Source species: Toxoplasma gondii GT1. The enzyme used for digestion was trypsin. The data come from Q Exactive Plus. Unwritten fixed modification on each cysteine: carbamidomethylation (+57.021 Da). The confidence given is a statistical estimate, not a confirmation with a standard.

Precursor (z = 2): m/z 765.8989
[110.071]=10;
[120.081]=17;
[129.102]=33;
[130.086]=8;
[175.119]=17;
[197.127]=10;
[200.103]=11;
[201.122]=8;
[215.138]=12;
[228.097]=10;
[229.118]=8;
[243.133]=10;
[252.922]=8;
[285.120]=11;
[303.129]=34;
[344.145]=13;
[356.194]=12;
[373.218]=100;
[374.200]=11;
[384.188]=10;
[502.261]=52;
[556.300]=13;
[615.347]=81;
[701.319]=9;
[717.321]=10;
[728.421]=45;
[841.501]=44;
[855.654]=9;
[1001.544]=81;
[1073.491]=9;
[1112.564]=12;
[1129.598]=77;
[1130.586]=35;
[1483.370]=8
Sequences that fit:
  SSAGVQCLILEPTR: 0.99
PTMs: only the fixed ones; Molecular formula: C64H111N19O22S; Calculated mass: 1529.7872 Da; Share of listed intensity explained: 69%; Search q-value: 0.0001; Taxon: Toxoplasma gondii
Interpreted peaks: 175.119 = y1, 215.138 = int(LE-CO), 228.097 = b3-H2O, 243.133 = int(LE), 285.120 = b4-H2O, 303.129 = b4, 356.194 = y3-NH3, 373.218 = y3, 384.188 = b5-H2O, 502.261 = y4, 556.300 = y9-H2O++, 615.347 = y5, 728.421 = y6, 1001.544 = y8, 1112.564 = y9-NH3, 1129.598 = y9